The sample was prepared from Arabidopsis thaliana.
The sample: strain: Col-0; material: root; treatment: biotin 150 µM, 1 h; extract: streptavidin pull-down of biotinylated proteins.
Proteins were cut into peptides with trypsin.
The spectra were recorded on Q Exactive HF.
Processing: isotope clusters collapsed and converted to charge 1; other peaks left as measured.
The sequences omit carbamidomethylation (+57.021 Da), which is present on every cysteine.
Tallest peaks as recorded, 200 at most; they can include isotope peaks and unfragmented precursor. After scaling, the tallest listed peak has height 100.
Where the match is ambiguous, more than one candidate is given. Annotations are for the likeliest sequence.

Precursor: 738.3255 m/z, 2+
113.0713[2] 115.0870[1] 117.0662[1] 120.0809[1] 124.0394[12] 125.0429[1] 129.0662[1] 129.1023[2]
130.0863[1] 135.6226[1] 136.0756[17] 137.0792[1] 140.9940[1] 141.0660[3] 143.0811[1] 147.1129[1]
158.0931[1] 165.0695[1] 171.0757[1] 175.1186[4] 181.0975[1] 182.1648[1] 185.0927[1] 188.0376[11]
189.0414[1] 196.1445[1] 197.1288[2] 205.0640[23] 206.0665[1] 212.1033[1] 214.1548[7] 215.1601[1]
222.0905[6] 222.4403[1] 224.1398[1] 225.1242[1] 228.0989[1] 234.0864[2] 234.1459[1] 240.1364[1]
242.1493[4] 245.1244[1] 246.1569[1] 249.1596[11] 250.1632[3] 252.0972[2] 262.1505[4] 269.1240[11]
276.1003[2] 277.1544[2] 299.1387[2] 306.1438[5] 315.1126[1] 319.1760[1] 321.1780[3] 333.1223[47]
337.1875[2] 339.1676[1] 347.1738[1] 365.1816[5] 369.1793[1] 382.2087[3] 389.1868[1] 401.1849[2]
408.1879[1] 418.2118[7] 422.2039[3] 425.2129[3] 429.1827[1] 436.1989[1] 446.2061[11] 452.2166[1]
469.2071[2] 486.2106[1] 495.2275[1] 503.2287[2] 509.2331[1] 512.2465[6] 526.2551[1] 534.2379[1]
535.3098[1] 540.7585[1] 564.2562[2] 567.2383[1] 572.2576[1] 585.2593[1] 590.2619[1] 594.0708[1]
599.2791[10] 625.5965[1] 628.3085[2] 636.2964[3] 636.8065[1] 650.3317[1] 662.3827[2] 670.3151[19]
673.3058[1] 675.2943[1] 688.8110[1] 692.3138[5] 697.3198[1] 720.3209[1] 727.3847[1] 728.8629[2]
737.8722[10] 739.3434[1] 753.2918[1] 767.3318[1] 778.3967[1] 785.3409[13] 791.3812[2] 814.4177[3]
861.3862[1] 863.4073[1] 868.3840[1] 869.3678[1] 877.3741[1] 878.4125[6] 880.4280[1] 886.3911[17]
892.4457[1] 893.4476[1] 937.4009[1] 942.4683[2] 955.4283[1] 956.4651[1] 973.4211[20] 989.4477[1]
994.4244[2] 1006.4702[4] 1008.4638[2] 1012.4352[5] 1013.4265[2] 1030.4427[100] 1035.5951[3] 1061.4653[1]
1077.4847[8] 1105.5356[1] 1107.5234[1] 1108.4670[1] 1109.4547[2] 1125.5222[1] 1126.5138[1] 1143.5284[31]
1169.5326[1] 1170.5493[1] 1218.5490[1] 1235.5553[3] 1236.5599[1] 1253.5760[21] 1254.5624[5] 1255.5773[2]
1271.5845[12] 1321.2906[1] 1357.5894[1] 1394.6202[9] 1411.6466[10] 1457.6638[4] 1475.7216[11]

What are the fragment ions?
175.1186 = y(1), 262.1505 = y(2), 425.2129 = y(3), 512.2465 = y(4), 599.2791 = y(5), 670.3151 = y(6), 785.3409 = y(7), 886.3911 = y(8), 973.4211 = y(9), 1030.4427 = y(10), 1143.5284 = y(11), 1271.5845 = y(12), 636.2964 = y(12)^2+, 205.0640 = b(2), 333.1223 = b(3), 446.2061 = b(4), 503.2287 = b(5), 590.2619 = b(6), 877.3741 = b(9), 158.0931 = y(1)-17, 245.1244 = y(2)-17, 408.1879 = y(3)-17, 767.3318 = y(7)-18, 868.3840 = y(8)-18, 869.3678 = y(8)-17, 1012.4352 = y(10)-18, 1125.5222 = y(11)-18, 1253.5760 = y(12)-18, 1254.5624 = y(12)-17, 141.0660 = b(2)-64, 269.1240 = b(3)-64, 315.1126 = b(3)-18, 382.2087 = b(4)-64, 429.1827 = b(4)-17, 418.2118 = a(4), 214.1548 = int(QL-28), 242.1493 = int(QL), 276.1003 = int(M(ox)Q), 389.1868 = int(M(ox)QL), 136.0756 = immonium Y, 137.0792 = immonium Y isotope, 206.0665 = b(2) isotope, 215.1601 = int(QL-28) isotope

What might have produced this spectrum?
GM(ox)QLGSTDASSYSR
Chance of being right: 99%
Also possible: none